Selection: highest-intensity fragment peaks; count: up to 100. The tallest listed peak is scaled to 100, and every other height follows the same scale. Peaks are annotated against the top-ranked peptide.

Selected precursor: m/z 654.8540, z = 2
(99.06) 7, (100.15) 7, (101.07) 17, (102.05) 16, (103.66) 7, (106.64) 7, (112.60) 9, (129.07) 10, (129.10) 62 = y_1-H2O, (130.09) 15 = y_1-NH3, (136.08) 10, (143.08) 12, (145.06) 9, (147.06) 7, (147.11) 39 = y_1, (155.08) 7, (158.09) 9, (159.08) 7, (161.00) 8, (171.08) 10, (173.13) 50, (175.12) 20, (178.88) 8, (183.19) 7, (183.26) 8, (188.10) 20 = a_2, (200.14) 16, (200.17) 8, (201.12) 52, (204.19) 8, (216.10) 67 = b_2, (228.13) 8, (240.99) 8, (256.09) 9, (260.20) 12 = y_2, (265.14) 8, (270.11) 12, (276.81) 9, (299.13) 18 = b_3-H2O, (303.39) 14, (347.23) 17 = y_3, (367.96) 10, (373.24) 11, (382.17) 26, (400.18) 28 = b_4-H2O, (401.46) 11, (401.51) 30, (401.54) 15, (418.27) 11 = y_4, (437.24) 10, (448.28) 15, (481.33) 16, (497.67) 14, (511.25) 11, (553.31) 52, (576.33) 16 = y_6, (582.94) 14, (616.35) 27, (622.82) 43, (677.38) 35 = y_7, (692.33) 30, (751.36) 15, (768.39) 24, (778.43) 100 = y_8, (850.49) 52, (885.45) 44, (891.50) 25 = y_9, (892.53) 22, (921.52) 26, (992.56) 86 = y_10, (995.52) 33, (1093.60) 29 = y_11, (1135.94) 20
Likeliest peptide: NTTTITTSAASLK
Estimated probability: 99%
Modifications: none
Chemical formula: C54H97N15O22
Cleavages seen: 10 of 12
Observed mass: 1307.693 Da
Residues the ladder does not order: N1-T2, S8-A9

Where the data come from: The origin of the sample is Schistosoma mansoni. Sample conditions: material: esophageal fragment of adult worm; time: adult, 45 days after mouse infection. enzyme=trypsin. Spectra from Q Exactive HF.